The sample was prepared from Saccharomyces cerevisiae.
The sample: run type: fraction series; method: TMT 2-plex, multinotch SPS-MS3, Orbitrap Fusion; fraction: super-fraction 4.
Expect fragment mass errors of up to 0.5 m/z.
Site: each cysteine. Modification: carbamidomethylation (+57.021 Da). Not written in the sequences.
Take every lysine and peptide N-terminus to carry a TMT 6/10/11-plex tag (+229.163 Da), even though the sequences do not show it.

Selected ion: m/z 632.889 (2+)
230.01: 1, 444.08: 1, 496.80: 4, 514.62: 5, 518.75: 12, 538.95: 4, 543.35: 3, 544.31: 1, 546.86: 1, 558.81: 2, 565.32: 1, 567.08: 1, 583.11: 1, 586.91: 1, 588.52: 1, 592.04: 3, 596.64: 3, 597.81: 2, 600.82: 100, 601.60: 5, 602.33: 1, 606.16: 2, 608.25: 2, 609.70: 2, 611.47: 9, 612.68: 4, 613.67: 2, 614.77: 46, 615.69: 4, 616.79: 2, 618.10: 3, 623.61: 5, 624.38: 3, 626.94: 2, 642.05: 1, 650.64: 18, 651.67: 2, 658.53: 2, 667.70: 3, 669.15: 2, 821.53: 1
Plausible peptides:
1) TLVGM[Oxidation]AAK (70%)
Measured neutral mass: 1263.763 Da
Identified fragments: y3 at 518.75, b4 at 600.82